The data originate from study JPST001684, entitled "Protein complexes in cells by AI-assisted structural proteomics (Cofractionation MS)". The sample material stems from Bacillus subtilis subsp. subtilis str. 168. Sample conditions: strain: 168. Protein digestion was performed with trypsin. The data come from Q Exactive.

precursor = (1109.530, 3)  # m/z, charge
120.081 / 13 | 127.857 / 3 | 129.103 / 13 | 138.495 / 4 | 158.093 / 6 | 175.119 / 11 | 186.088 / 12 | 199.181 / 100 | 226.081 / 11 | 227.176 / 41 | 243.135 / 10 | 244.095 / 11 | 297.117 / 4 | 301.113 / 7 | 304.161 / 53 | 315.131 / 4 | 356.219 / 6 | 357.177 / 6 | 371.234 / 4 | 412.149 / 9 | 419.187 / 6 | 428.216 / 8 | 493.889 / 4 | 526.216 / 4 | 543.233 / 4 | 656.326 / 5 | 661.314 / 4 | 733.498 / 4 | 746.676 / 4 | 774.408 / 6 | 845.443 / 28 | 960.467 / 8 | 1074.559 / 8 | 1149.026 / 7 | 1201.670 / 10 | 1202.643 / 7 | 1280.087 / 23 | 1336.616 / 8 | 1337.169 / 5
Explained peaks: y1+ (175.119), y2+ (304.161), y3+ (419.187), y5+ (661.314), y6+ (774.408), y7+ (845.443), y8+ (960.467), y10+ (1201.670), b2+ (227.176), b3+ (356.219), b6+ (656.326), y1-NH3+ (158.093), a2+ (199.181), NA internal (186.088), EN-H2O internal (226.081), IE internal (243.135), EN internal (244.095), ENA-H2O internal (297.117), NAD internal (301.113), ENA internal (315.131), IEN internal (357.177), IENA internal (428.216), imm. F (120.081)
Interpretation: IIENADIFDFELSQEDMDKIDALNKDER (90%)
Modified residues: none
Chemical formula: C143H224N36O53S
Calculated monoisotopic mass: 3325.5660 Da
Bond coverage: 11 of 27
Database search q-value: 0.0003
Protein match: Glyoxal reductase (yvgN, O32210)
Location: 239-266
Taxon: Bacillus subtilis